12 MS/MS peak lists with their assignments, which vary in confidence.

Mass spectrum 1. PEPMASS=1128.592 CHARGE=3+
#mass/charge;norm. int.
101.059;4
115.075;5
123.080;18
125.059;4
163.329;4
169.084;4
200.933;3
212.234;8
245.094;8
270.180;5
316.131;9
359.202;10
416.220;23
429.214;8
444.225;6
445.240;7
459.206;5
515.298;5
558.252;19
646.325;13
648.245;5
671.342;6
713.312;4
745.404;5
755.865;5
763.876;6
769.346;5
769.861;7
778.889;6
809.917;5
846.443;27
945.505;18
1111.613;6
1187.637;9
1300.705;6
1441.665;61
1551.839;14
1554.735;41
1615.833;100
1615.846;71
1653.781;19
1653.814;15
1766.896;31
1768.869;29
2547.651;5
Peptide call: VNLIGEHTDYNQGLVLPM(ox)ALELVTVMVGSPR at M+2
Confidence: probable
Calculated mass: 3380.7472 Da
Intensity explained: 61%
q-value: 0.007
Measured neutral mass: 3382.754 Da (M+2 peak)
What each peak is: 1615.846 is y15, 1441.665 is b13, 1554.735 is b14, 1766.896 is b16, 846.443 is y8, 416.220 is y4, 558.252 is internal PM(ox)ALE, 945.505 is y9, 1653.814 is b15, 1551.839 is y15-64, 646.325 is y6, 359.202 is y3, 316.131 is internal PM(ox)A, 1187.637 is y11, 429.214 is internal LPM(ox)A, 245.094 is internal PM(ox), 1111.613 is y21-18^2, 1300.705 is y12, 671.342 is internal PM(ox)ALEL, 515.298 is y5, 745.404 is y7, 270.180 is internal GLV

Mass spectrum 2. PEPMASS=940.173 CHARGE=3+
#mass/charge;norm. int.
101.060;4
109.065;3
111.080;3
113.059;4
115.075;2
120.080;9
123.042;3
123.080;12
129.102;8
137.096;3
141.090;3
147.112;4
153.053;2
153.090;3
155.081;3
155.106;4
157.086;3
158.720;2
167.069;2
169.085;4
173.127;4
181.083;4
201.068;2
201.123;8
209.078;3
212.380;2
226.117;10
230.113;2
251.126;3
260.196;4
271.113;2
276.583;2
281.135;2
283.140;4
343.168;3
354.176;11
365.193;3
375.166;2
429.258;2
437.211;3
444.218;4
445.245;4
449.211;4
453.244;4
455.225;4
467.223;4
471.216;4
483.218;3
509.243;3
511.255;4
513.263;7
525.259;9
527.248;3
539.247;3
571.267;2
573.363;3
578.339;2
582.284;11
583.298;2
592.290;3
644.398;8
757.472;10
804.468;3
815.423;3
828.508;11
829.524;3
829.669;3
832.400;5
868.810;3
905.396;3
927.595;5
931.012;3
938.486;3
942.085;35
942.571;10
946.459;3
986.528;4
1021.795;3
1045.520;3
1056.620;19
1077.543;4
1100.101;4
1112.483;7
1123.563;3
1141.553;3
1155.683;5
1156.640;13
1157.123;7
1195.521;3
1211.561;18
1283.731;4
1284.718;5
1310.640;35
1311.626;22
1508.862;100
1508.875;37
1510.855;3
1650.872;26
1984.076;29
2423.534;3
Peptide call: AVK(cr)NAIDDGC(cam)VVPGAGAVEVALAEALIK
Confidence: outside chance
Measured neutral mass: 2817.497 Da
What each peak is: 1508.862 is y16, 1310.640 is b12, 1056.620 is y10, 1211.561 is b11, 354.176 is internal PGAGA, 828.508 is y8, 226.117 is internal PGA, 757.472 is y7, 644.398 is y6, 129.102 is y1-18, 1112.483 is b10, 927.595 is y9, 1155.683 is y11, 832.400 is b17^2, 147.112 is y1, 260.196 is y2, 1283.731 is y13, 1077.543 is y22^2, 453.244 is internal PGAGAV, 804.468 is y17^2, 573.363 is y5, 1123.563 is b23^2, 946.459 is b19^2, 578.339 is y11^2

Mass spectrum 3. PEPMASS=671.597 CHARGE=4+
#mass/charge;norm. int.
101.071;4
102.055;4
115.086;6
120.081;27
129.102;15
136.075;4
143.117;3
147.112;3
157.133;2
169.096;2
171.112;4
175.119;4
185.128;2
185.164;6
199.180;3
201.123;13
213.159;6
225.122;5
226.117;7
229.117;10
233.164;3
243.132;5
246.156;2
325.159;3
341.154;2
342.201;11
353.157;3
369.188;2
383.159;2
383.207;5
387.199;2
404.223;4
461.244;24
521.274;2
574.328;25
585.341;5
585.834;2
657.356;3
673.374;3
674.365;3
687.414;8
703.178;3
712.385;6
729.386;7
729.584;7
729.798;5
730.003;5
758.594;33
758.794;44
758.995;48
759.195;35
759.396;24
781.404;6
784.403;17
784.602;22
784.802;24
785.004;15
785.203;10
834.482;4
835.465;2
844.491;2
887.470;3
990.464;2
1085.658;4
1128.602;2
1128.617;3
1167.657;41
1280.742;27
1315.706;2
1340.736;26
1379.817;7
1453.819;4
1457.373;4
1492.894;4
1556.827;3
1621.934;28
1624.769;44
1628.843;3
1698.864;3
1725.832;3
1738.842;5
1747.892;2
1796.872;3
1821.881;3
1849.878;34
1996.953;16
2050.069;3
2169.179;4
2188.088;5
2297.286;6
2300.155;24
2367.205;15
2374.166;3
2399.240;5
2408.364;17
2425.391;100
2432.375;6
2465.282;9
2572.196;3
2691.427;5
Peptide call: GIEWK(cr)RPTEIC(cam)ADPQFIIGGATR
Confidence: outside chance
Measured neutral mass: 2682.359 Da
What each peak is: 1624.769 is b13, 1849.878 is b15, 120.081 is Imm-F, 574.328 is y6, 461.244 is y5, 1996.953 is b16, 2367.205 is y20-17, 687.414 is y7, 102.055 is Imm-E, 101.071 is Imm-Q, 834.482 is y8, 404.223 is y4, 171.112 is b2, 175.119 is y1, 143.117 is a2, 1821.881 is a15, 387.199 is y4-17, 990.464 is b16-17^2

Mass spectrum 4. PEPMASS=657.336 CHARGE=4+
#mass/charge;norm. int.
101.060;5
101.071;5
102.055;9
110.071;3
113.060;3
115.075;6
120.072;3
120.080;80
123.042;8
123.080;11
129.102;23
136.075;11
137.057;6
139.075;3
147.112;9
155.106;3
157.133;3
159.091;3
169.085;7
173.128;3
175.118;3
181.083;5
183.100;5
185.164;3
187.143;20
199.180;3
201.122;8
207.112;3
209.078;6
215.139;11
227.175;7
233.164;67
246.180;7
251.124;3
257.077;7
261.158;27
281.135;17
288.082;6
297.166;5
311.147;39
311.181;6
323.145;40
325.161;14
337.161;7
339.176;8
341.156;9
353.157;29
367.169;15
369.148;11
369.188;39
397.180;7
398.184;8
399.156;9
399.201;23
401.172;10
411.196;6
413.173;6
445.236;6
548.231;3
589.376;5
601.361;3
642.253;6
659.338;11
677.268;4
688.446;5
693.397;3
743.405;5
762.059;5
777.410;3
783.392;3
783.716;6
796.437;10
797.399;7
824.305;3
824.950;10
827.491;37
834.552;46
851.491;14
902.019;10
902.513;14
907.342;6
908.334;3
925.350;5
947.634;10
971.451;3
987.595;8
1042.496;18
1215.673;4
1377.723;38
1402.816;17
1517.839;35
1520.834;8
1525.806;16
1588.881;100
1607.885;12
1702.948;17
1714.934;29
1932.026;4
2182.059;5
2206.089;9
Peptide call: no confident match
Measured neutral mass: 2625.315 Da

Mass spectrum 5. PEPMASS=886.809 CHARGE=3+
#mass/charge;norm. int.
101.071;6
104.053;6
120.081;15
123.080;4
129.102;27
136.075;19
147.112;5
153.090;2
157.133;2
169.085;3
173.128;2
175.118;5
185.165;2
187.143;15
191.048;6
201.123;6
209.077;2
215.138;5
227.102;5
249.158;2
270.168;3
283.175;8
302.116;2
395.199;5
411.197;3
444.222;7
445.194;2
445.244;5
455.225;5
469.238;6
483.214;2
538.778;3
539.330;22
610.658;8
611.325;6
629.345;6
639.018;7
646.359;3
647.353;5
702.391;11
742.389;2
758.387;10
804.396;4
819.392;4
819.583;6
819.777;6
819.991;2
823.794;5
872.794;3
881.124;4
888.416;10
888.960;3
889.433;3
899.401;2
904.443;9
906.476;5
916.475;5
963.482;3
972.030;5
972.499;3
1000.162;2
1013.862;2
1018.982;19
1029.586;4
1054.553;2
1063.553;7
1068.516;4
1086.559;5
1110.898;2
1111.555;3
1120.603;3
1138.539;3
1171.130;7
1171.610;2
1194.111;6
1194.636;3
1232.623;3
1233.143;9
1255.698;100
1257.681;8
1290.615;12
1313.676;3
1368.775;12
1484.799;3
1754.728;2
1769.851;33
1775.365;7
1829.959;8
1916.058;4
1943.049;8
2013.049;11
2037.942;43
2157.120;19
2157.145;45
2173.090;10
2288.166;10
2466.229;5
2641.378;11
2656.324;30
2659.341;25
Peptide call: (carb)-M(ox)KTILSNQTVDIPENVEITLKGR
Confidence: uncertain
Measured neutral mass: 2657.405 Da
What each peak is: 1255.698 is y11, 1290.615 is b11, 1368.775 is y12, 2013.049 is y18, 191.048 is b1, 101.071 is Imm-Q, 104.053 is Imm-M, 175.118 is y1, 1029.586 is y9, 881.124 is precursor-17^3, 538.778 is b9^2, 646.359 is b5, 1054.553 is y19-18^2, 302.116 is b2-17

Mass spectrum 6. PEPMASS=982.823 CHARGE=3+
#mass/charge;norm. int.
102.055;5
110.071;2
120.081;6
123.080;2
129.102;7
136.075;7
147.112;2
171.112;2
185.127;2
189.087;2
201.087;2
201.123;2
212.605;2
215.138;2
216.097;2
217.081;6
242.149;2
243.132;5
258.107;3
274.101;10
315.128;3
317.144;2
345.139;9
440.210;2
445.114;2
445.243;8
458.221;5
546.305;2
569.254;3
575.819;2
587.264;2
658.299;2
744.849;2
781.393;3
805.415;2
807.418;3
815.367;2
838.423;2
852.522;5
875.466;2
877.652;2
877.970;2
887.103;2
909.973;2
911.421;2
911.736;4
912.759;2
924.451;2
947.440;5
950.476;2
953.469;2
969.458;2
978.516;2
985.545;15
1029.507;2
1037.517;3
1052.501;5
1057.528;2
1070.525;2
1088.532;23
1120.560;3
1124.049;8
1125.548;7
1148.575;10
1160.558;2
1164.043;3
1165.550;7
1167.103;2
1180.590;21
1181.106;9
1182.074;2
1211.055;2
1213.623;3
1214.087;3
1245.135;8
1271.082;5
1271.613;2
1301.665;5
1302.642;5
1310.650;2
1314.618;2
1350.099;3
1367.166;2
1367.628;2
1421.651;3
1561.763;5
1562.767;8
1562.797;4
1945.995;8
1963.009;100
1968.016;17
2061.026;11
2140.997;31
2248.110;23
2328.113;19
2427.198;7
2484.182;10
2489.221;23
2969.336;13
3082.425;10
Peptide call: SEGALELADVSAELPGLKWM(ox)PGVSQW(diox)K
Confidence: outside chance
Competing matches: SEGALELADVSAELPGLKW(diox)M(ox)PGVSQWK [outside chance]
The site of the modification is ambiguous.
Measured neutral mass: 2945.447 Da
What each peak is, assuming the first: 2489.221 is y22, 1088.532 is y19^2, 1180.590 is y21^2, 2061.026 is y18, 274.101 is b3, 345.139 is b4, 1245.135 is y22^2, 1562.767 is y13+i, 1124.049 is y20^2, 129.102 is y1-18, 1125.548 is b12-18, 217.081 is b2, 1561.763 is y13, 458.221 is b5, 102.055 is Imm-E, 1301.665 is y23^2, 569.254 is b6-18, 781.393 is y13^2, 258.107 is internal EGA, 317.144 is a4, 587.264 is b6, 440.210 is b5-18, 147.112 is y1, 189.087 is a2, 242.149 is internal GAL, 1057.528 is b20^2

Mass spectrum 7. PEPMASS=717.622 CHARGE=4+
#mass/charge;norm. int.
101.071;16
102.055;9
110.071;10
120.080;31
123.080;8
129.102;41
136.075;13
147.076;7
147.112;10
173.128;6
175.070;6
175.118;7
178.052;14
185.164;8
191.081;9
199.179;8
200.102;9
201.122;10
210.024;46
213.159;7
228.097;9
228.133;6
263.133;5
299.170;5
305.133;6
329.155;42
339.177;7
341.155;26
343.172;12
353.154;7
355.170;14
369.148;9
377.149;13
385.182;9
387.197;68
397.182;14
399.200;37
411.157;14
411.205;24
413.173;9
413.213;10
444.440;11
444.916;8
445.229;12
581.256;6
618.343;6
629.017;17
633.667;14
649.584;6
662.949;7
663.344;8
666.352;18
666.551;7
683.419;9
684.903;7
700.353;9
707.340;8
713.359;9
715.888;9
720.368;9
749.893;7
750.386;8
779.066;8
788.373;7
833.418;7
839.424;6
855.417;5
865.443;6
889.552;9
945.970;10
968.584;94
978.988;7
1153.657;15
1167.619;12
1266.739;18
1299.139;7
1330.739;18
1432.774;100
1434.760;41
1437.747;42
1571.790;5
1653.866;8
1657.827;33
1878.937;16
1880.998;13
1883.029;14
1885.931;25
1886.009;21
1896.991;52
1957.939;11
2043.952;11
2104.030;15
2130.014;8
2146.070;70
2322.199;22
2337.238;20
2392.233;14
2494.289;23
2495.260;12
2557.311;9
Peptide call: none found
Measured neutral mass: 2866.459 Da

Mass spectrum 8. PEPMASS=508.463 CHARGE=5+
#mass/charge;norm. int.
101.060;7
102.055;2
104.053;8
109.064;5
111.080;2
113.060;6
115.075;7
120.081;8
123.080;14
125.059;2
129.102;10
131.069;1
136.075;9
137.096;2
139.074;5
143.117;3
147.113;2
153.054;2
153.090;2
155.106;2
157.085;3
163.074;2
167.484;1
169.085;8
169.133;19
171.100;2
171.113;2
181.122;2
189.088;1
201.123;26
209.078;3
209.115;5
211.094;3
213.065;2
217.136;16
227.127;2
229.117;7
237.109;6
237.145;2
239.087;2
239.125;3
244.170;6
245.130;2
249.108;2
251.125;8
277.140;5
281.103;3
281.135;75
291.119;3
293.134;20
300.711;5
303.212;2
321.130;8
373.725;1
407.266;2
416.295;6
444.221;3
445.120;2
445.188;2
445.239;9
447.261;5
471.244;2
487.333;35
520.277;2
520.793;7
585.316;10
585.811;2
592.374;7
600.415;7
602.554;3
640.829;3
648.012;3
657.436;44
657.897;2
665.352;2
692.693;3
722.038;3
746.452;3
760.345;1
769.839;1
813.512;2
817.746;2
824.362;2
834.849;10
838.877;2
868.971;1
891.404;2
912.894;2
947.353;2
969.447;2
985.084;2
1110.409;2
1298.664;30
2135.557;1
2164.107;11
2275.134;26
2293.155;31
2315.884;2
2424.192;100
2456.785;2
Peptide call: LMESHGFEEYMKELGVGLALRK at M+1
Confidence: secure
Calculated mass: 2536.2818 Da
Intensity explained: 46%
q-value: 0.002
Measured neutral mass: 2537.279 Da (M+1 peak)
What each peak is: 2424.192 is y21, 657.436 is y6, 487.333 is y4, 2293.155 is y20, 2275.134 is y20-18, 217.136 is a2, 2164.107 is y19, 129.102 is y1-18, 136.075 is Imm-Y, 120.081 is Imm-F, 104.053 is Imm-M, 600.415 is y5, 592.374 is y11^2, 416.295 is y3, 244.170 is y4^2, 300.711 is y5^2, 722.038 is y19^3, 143.117 is internal LG-28, 147.113 is y1, 407.266 is y8^2, 245.130 is b2, 303.212 is y2, 102.055 is Imm-E, 657.897 is y12^2, 171.113 is internal LG

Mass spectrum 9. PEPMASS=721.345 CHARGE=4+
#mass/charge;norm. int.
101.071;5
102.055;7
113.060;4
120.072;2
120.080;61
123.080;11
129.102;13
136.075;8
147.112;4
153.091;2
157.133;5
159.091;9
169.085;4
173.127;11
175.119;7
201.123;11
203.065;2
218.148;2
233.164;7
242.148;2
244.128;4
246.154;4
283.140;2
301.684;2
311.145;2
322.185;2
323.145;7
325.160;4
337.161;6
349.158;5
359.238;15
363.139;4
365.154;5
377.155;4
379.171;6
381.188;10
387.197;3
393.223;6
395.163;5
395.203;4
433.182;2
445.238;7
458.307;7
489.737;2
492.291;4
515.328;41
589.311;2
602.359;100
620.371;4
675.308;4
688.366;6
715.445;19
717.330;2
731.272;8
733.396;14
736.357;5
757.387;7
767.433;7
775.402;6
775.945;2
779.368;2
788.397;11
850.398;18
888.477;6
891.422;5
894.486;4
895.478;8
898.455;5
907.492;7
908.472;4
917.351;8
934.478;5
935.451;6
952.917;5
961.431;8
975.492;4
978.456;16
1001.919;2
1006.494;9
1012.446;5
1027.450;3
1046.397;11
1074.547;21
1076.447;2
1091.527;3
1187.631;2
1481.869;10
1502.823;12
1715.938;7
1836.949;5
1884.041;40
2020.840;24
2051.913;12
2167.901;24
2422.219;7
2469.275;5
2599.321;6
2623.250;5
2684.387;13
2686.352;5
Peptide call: DKDDQEWESTS(ph)PPKPTVFISGVIAR
Confidence: probable
Calculated mass: 2881.3535 Da
Intensity explained: 46%
Measured neutral mass: 2881.351 Da
What each peak is: 602.359 is y6, 120.080 is Imm-F, 515.328 is y5, 2167.901 is b18, 2020.840 is b17, 715.445 is y7, 359.238 is y3, 173.127 is internal TV-28, 1046.397 is b8, 201.123 is internal TV, 1481.869 is y14, 159.091 is Imm-W, 917.351 is b7, 731.272 is b6, 175.119 is y1, 458.307 is y4, 445.238 is internal PTVF, 102.055 is Imm-E, 101.071 is Imm-Q, 1836.949 is y17, 620.371 is internal PPKPTV, 244.128 is b2, 246.154 is y2, 1001.919 is b17-18^2, 775.945 is y15-98^2, 301.684 is y6^2

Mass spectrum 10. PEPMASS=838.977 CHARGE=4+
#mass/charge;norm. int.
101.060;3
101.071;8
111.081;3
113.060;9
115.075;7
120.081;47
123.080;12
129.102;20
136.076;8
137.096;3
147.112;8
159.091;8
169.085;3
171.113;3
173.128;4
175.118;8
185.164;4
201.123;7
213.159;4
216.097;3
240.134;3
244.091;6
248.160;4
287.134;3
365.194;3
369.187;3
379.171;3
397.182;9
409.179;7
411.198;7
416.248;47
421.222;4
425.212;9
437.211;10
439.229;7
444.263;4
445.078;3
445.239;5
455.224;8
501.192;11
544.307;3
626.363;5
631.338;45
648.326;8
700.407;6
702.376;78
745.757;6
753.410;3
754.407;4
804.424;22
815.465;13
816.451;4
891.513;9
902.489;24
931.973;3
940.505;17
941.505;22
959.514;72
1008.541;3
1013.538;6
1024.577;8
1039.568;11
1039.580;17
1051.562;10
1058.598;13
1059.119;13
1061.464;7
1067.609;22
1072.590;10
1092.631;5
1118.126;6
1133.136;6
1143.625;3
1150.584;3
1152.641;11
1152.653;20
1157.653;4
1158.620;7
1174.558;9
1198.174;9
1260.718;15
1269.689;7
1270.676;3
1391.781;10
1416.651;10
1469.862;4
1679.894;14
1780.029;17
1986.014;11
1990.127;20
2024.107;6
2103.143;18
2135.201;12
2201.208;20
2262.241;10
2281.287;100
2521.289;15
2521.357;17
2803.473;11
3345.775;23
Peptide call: ASKPTLNEVVIVSAIRTPIGSFLGSLASQPATK
Confidence: secure
Calculated mass: 3351.8766 Da
Intensity explained: 58%
Measured neutral mass: 3351.879 Da
Peptide ends: one end was not made by the enzyme
What each peak is: 2281.287 is b22, 702.376 is y7, 959.514 is y10, 416.248 is y4, 120.081 is Imm-F, 631.338 is y6, 902.489 is y9, 941.505 is y10-18, 1067.609 is b21^2, 1152.653 is b11, 129.102 is y1-18, 2201.208 is y22, 1039.580 is b10, 940.505 is b9, 1780.029 is b17, 1260.718 is b25-18^2, 1058.598 is b21-18^2, 815.465 is y8, 1391.781 is b14-18, 1072.590 is y11, 1198.174 is y24-18^2, 101.071 is Imm-Q, 147.112 is y1, 201.123 is internal SL, 244.091 is internal NE, 626.363 is b12^2, 185.164 is internal VI-28, 213.159 is internal VI, 173.128 is internal SL-28, 421.222 is b8^2, 248.160 is y2, 1157.653 is y23^2, 216.097 is internal SQ, 544.307 is y5, 171.113 is internal IG, 287.134 is internal ASQ

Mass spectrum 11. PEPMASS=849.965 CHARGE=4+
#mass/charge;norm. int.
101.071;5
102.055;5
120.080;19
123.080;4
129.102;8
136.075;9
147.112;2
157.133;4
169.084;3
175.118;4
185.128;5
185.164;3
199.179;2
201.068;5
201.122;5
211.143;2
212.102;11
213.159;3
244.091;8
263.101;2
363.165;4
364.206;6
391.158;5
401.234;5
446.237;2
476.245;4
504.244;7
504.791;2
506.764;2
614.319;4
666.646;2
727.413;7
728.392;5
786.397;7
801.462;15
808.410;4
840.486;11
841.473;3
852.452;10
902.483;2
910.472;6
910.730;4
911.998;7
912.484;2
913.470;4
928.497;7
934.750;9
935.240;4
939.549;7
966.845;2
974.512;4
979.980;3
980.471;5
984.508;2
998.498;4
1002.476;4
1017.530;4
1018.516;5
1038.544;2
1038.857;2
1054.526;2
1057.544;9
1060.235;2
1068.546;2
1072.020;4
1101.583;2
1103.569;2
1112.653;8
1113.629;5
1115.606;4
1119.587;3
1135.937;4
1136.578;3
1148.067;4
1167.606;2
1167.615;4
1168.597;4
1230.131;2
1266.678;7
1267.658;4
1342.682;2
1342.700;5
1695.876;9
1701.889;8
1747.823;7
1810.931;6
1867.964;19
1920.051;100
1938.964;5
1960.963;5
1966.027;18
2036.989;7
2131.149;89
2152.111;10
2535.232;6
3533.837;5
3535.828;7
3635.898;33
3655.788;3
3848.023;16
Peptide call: none found
Measured neutral mass: 3395.831 Da

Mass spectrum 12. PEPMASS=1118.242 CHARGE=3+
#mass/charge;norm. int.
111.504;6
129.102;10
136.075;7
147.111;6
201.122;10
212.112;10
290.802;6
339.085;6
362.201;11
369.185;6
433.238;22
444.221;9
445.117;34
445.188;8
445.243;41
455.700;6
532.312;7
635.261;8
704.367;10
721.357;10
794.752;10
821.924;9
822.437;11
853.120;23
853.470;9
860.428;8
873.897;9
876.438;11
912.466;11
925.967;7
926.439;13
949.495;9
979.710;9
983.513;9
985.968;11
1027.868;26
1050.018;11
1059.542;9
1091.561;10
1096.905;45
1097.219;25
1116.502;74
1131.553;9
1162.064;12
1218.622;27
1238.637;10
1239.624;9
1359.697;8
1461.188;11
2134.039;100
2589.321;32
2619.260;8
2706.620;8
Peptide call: DIYDQKLTLQPVDNSTISLQM(ox)GTNKVASQK at M+1
Confidence: probable
Calculated mass: 3350.7028 Da
Intensity explained: 34%
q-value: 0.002
Measured neutral mass: 3351.704 Da (M+1 peak)
What each peak is: 2134.039 is y20, 2589.321 is y24, 1218.622 is b10, 433.238 is y4, 876.438 is b7, 362.201 is y3, 1238.637 is y23^2, 704.367 is y13^2, 129.102 is y1-18, 201.122 is a2, 1131.553 is y21^2, 635.261 is b5, 136.075 is Imm-Y, 532.312 is y5, 147.111 is y1

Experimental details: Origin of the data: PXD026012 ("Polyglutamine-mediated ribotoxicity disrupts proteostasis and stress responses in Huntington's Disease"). Species in the dataset: Homo sapiens and Mus musculus. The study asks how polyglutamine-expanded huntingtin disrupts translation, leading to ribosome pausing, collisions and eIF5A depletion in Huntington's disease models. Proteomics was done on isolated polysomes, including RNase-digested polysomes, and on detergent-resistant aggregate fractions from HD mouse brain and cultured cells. Proteins were proteolysed with trypsin. Fragment peaks have been charge-reduced to 1+ wherever their charge could be determined.